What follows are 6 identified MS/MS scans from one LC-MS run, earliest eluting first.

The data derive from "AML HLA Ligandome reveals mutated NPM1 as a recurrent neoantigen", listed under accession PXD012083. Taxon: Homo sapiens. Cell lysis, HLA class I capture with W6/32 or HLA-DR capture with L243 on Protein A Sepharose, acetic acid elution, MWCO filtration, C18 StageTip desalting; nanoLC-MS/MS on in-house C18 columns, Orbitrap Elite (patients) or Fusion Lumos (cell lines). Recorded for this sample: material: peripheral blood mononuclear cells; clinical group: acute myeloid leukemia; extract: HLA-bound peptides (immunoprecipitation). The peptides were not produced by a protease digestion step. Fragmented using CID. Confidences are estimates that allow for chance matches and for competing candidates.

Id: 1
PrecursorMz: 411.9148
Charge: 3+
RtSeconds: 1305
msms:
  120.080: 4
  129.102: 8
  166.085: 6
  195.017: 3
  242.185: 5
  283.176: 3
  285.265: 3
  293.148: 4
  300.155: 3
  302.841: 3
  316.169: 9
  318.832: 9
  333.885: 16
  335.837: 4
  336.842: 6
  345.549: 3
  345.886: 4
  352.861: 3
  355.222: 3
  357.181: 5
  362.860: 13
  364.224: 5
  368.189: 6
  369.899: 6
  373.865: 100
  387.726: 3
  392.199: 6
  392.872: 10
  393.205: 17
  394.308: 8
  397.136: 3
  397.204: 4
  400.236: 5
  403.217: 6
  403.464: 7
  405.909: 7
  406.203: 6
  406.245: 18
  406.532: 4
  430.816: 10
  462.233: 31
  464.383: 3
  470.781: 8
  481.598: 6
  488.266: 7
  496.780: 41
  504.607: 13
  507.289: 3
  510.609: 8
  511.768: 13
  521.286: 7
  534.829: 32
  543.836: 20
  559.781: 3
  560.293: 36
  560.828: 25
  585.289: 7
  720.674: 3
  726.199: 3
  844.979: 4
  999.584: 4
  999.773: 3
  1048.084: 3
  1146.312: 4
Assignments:
- 120.08: immonium F
- 166.09: y1
- 242.19: b2
- 355.22: b6-H2O(2+)
- 364.22: b6(2+)
- 405.91: precursor-H2O(3+)
- 406.25: precursor-NH3(3+)
- 470.78: b8(2+)
- 488.27: y8-NH3(2+)
- 496.78: y8(2+)
- 507.29: y4
- 534.83: b9(2+)
- 560.83: y9(2+)
Top hit: IKKNKDNVKF
Assignment confidence: 0.98
Calculated monoisotopic mass: 1232.7241 Da; Mass error: -1.2 ppm; Order not fixed by the main ion series: K3-D6, N7-V8

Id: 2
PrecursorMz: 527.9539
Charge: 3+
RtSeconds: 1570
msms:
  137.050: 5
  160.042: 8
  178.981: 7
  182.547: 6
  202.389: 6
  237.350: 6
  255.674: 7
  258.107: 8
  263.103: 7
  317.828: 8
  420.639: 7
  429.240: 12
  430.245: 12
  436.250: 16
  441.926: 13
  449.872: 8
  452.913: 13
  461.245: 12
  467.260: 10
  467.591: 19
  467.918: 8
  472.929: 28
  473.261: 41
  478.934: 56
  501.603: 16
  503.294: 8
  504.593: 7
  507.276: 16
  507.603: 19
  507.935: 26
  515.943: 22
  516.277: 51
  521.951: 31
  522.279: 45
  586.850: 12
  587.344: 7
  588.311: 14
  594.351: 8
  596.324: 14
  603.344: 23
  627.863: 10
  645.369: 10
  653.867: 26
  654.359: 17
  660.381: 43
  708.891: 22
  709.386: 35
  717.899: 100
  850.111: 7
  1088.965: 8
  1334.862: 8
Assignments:
- 258.11: y2-H2O
- 263.10: b2
- 521.95: precursor-H2O(3+)
- 522.28: precursor-NH3(3+)
- 588.31: b5-H2O
- 594.35: b10-H2O(2+)
- 596.32: y10(2+)
- 603.34: b10(2+)
- 645.37: b11-NH3(2+)
- 653.87: b11(2+)
- 660.38: y11(2+)
- 708.89: b12-H2O(2+)
- 709.39: b12-NH3(2+)
- 717.90: b12(2+)
Top hit: FDKSKLKKTETQE
Assignment confidence: 0.90
Calculated monoisotopic mass: 1580.8410 Da; Mass error: -0.7 ppm; Order not fixed by the main ion series: F1-D2, S4-E10

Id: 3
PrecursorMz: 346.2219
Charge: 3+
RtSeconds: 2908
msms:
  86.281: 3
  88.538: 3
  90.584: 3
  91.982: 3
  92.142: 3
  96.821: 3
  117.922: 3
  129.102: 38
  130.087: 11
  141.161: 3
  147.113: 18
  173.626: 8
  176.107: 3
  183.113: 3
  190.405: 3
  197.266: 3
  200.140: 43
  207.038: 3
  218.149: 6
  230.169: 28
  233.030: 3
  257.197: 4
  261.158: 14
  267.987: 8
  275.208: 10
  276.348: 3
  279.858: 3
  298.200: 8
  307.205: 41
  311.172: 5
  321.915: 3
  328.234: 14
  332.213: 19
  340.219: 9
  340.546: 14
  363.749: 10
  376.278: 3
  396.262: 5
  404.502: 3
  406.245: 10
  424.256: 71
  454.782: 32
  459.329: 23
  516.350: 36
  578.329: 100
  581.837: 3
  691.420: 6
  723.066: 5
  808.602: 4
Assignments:
- 129.10: y1-H2O
- 130.09: y1-NH3
- 147.11: y1
- 173.63: y3(2+)
- 200.14: internal AK
- 230.17: y4(2+)
- 257.20: y2-H2O
- 261.16: b5(2+)
- 275.21: y2
- 307.21: y6(2+)
- 311.17: b3
- 328.23: y3-H2O
- 340.22: precursor-H2O(3+)
- 340.55: precursor-NH3(3+)
- 363.75: y7(2+)
- 396.26: a4
- 406.25: b4-H2O
- 424.26: b4
- 459.33: y4
- 516.35: y5
- 578.33: b6
- 691.42: b7
Top hit: [-17.0265]-QAKLPGIAKK
Assignment confidence: 0.99
Calculated monoisotopic mass: 1035.6441 Da; Mass error: -0.2 ppm; Order not fixed by the main ion series: Q1-K3

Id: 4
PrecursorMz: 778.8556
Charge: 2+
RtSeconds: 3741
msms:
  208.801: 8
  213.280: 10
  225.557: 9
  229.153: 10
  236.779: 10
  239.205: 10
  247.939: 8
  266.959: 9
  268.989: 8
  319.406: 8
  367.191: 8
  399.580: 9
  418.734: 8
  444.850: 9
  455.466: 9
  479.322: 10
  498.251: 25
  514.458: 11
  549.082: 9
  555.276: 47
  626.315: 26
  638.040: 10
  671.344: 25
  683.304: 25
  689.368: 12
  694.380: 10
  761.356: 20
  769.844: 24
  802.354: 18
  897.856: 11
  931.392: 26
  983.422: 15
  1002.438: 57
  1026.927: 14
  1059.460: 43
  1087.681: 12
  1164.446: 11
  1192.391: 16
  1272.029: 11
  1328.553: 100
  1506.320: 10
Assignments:
- 229.15: y2
- 498.25: y5
- 555.28: y6
- 626.32: y7
- 769.84: precursor-H2O(2+)
- 802.35: b8
- 931.39: b9
- 1002.44: b10
- 1059.46: b11
- 1328.55: b14
Top hit: ASEAKEGEEAGPGDPL
Assignment confidence: 0.90
Calculated monoisotopic mass: 1555.7002 Da; Mass error: -2.3 ppm; Order not fixed by the main ion series: A1-E8, P12-D14, P15-L16

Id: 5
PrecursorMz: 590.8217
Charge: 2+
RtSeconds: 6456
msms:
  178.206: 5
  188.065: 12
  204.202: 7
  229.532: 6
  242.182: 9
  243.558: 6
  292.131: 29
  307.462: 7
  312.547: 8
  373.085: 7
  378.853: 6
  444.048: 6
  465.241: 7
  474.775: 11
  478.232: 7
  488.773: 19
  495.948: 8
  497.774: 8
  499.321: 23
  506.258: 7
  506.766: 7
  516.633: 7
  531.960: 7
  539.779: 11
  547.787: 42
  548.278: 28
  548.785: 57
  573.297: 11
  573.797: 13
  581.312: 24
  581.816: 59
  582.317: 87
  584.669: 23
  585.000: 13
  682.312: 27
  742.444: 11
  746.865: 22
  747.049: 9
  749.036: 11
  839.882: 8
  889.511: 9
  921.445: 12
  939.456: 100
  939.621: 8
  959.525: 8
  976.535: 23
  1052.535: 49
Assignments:
- 242.18: b2
- 292.13: y2
- 488.77: b9(2+)
- 499.32: b5
- 581.82: precursor-H2O(2+)
- 582.32: precursor-NH3(2+)
- 682.31: y5
- 742.44: b7
- 889.51: b8
- 921.45: y8-H2O
- 939.46: y8
- 959.53: b9-NH3
- 976.54: b9
- 1052.54: y9
Top hit: KISGIKDFSW
Assignment confidence: 0.99
Calculated monoisotopic mass: 1179.6288 Da; Mass error: +0.0 ppm; Order not fixed by the main ion series: S3-I5, K6-D7

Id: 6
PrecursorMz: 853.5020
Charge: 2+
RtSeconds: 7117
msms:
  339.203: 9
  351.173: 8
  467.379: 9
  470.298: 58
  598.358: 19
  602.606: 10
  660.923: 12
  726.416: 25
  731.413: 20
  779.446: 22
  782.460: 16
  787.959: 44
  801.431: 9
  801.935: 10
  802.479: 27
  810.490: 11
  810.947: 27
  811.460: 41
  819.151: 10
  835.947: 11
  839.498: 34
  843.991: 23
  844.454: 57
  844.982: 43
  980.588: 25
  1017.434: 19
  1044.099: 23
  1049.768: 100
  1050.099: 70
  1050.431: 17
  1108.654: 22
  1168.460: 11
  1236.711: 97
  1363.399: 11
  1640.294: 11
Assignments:
- 339.20: internal PQL
- 470.30: y4
- 598.36: y5
- 726.42: y7
- 731.41: b15(2+)
- 779.45: b16-NH3(2+)
- 782.46: y15(2+)
- 787.96: b16(2+)
- 839.50: y8
- 844.98: precursor-NH3(2+)
- 980.59: b10
- 1108.65: b12
- 1236.71: b13
Top hit: AALGQKQGILGAQPQLI
Assignment confidence: 0.90
Calculated monoisotopic mass: 1704.9887 Da; Mass error: +0.5 ppm; Order not fixed by the main ion series: L3-I9, G11-A12, P14-Q15